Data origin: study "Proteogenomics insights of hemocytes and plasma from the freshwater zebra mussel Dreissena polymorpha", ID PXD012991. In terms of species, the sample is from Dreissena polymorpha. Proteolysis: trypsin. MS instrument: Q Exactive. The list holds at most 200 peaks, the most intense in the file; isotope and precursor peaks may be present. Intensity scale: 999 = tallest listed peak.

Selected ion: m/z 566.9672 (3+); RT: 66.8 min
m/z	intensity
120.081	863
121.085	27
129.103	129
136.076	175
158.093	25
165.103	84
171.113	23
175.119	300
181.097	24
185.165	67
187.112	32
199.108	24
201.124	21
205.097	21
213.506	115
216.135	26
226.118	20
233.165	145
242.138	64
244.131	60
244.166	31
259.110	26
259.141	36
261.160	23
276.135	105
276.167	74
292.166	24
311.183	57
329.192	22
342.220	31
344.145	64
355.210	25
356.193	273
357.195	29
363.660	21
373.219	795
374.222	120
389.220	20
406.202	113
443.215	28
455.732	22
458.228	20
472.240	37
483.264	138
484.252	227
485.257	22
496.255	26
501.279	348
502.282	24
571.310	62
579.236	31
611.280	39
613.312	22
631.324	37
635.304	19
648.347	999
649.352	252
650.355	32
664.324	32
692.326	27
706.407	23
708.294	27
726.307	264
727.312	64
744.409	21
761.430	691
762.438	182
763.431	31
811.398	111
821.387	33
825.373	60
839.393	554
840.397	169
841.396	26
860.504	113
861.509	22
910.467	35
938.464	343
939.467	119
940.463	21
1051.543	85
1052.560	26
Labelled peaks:
imm(F) 120.081
imm(F) 13C 121.085
imm(Y) 136.076
y1-NH3 158.093
int(PT-CO) 171.113
y1 175.119
int(PT-H2O) 181.097
y3(2+) 187.112
int(PT) 199.108
b2 205.097
int(KD-CO) 216.135
int(QP) 226.118
int(LF-CO) 233.165
y4-H2O(2+) 242.138
int(KD) 244.131
y2-NH3 259.141
int(LF) 261.160
int(FQ) 276.135
y2 276.167
int(YK) 292.166
int(DDI) 344.145
y3-H2O 355.210
y3-NH3 356.193
y3-NH3 13C 357.195
b6(2+) 363.660
y3 373.219
y3 13C 374.222
int(LFQ) 389.220
int(DDIV) 443.215
int(KDDI) 472.240
y4-H2O 483.264
y4-NH3 484.252
y4-NH3 13C 485.257
b4 496.255
y4 501.279
y4 13C 502.282
b5 611.280
y5-NH3 631.324
y5 648.347
y5 13C 649.352
y5 13C2 650.355
b6-H2O 708.294
b6 726.307
b6 13C 727.312
y6-NH3 744.409
y6 761.430
y6 13C 762.438
a7 811.398
b7-H2O 821.387
b7 839.393
b7 13C 840.397
b7 13C2 841.396
y7 860.504
y7 13C 861.509
a8 910.467
b8 938.464
b8 13C 939.467
b8 13C2 940.463
b9 1051.543
Hits:
1. FGYKDDIVLFQPTR - very strong
PTMs: none; Elemental formula: C80H119N19O22; Calculated mass: 1697.8777 Da; Error: +1.2 ppm; Matched intensity: 89%; Bond coverage: 11 of 13; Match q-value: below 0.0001